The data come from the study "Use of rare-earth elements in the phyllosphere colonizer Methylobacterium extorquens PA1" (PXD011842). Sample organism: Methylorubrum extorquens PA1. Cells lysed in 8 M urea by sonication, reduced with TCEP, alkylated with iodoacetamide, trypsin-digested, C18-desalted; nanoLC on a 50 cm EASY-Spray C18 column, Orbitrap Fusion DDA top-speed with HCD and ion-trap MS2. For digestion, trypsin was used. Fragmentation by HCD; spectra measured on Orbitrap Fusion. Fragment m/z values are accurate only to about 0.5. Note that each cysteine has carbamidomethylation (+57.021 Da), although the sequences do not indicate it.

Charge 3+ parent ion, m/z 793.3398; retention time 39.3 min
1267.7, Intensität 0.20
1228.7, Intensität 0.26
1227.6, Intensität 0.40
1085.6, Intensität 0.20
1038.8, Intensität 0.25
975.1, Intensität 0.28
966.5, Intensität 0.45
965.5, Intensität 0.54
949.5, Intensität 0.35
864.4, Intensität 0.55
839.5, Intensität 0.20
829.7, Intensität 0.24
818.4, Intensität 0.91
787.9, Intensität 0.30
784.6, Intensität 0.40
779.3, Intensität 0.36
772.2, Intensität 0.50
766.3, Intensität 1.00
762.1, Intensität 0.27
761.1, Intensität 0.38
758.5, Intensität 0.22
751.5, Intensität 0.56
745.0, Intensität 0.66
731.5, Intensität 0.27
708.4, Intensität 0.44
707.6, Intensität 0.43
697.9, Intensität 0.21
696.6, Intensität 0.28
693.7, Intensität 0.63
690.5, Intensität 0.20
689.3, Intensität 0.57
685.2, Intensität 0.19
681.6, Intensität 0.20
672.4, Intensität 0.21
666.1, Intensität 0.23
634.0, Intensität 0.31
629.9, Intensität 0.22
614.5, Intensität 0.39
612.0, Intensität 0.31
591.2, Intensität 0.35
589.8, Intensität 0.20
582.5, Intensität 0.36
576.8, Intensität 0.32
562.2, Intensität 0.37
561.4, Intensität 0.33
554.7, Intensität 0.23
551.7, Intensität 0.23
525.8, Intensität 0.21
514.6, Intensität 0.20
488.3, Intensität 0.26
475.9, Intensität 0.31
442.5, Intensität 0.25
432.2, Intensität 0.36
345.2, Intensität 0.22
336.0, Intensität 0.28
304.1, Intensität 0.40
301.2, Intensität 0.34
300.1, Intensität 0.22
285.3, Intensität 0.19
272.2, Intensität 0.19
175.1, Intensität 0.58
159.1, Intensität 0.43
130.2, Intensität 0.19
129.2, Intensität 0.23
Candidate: IGEVHEGAATM[Oxidation]DWM[Oxidation]EQEQER, probability 95%
Modifications: oxidation on M11 and oxidation on M14; Precursor mass error: +1.0 ppm; Matched intensity: 34%; Bond coverage: 9 of 19; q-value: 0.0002; Residues whose order the peaks leave open: I1-E3, V4-A9, T10-D12, W13-M14
Assignments:
* 818.4 = y6+
* 693.7 = y17+++
* 175.1 = y1+
* 689.3 = y5+
* 864.4 = b9+
* 965.5 = y7+ or b10+
* 159.1 = Imm-W
* 707.6 = y10++ or b13++
* 304.1 = y2+
* 1227.6 = b12+
* 614.5 = b12++
* 432.2 = y3+
* 561.4 = y4+
* 1228.7 = b12+ 13C
* 300.1 = b3+
* 345.2 = y5++
* 690.5 = y5+ 13C